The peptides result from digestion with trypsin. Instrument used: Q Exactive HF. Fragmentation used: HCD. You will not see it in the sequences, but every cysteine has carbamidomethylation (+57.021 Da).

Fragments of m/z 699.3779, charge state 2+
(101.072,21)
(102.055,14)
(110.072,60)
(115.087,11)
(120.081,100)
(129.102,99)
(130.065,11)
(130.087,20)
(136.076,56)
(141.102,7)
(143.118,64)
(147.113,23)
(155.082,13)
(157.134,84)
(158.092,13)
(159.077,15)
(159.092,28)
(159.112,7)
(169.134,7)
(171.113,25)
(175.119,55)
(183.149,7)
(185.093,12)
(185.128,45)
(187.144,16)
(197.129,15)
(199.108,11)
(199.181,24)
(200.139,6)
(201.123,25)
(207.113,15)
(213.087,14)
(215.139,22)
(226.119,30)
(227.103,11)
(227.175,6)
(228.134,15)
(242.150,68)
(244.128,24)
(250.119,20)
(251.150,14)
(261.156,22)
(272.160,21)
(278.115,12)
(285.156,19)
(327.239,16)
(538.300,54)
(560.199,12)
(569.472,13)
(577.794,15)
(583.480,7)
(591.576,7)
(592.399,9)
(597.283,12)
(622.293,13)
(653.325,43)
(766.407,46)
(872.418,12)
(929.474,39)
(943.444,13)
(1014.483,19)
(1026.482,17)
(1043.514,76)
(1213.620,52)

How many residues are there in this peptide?
It contains 12 residues.

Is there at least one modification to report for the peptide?
Nope.

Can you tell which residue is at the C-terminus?
Arginine (R)

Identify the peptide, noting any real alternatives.
AIGINYIDTYVR
Match probability: 99%
Lower-ranked matches: -

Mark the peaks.
157.134: a2+ | 1043.514: y8+ | 242.150: b3+ | 136.076: Imm-Y | 175.119: y1+ | 538.300: y4+ | 1213.620: y10+ | 766.407: y6+ | 185.128: b2+ | 653.325: y5+ | 929.474: y7+ | 285.156: int GIN | 1026.482: y8-NH3+ | 158.092: y1-NH3+

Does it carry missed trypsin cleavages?
No.